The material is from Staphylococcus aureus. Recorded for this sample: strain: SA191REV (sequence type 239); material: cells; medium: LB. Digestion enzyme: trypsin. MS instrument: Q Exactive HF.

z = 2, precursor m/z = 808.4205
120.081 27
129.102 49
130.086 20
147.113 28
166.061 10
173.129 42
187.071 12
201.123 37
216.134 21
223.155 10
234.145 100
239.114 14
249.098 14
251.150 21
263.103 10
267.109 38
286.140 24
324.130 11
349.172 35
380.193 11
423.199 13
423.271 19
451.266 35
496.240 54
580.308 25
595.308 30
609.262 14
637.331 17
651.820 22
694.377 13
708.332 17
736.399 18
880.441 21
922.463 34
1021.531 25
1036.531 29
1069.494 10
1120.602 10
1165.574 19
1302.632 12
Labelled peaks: y1 147.113 | y2 234.145 | y3 349.172 | y4 496.240 | y5 595.308 | y6 694.377 | y8 880.441 | b2 201.123 | b6 637.331 | b7 736.399 | b9 922.463 | b10 1021.531 | b11 1120.602 | y1-H2O 129.102 | y1-NH3 130.086 | y2-H2O 216.134 | a2 173.129 | int. GE 187.071 | int. HE-CO 239.114 | int. HE-H2O 249.098 | int. FD 263.103 | int. HE 267.109 | int. VGE 286.140 | imm(F) 120.081
Candidate: SLVHEAVGEVVFDSK, 99%
PTMs: none; Mass error: +0.7 ppm; Cleavages seen: 9 of 14